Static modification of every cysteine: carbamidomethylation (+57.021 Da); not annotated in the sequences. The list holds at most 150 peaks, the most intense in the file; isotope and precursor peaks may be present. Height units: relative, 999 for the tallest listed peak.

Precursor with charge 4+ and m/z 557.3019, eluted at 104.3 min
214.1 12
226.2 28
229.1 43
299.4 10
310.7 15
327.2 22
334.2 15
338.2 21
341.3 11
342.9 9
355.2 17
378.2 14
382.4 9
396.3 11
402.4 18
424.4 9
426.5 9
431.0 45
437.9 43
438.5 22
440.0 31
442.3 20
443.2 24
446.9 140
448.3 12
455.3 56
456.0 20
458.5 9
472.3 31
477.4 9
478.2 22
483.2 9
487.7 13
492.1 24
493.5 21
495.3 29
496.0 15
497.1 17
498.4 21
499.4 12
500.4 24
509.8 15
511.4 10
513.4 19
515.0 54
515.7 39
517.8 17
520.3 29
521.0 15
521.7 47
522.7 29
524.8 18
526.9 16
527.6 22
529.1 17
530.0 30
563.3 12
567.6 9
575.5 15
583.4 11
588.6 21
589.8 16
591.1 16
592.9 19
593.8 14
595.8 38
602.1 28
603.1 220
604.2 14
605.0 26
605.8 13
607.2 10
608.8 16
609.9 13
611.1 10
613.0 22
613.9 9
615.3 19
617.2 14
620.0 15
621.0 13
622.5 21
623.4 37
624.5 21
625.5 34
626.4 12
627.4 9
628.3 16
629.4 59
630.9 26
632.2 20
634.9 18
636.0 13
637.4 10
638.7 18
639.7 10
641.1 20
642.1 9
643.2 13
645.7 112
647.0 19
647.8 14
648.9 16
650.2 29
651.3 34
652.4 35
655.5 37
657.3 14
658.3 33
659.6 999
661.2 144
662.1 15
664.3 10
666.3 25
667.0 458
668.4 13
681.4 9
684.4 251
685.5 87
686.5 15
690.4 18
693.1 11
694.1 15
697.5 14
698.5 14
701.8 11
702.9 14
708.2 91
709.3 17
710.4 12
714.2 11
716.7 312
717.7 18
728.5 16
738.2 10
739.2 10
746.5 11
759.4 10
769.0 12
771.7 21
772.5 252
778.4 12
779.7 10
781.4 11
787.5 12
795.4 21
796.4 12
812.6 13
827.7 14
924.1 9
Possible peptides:
1) DCFRIVLHYLPQEGRLPL 99%
Elemental formula: C102H160N28O26S
Calculated mass: 2225.1779 Da
Precursor error: +0.3 ppm
Intensity explained: 38%
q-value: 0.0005
Protein: Uncharacterized oxidoreductase C26H5.09c (SPAC26H5.09c, O13991)
Position in protein: 216-233
Peak identities: y2 (229.1); y4 (498.4); y6 (684.4); b9++ (603.1); b10++ (659.6); b11++ (708.2); b16+++ (667.0); y6 13C (685.5)

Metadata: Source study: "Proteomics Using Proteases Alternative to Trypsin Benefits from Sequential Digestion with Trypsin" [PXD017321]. The sample was obtained from Schizosaccharomyces pombe OY26. Sample details: strain: oy26; material: whole cell lysate; extract: in-gel digest with AspN. Peptides were generated by digestion with Asp-N. The fragmentation method was CID, and the measurements were made on LTQ Orbitrap Elite. Expect fragment mass errors of up to 0.5 m/z.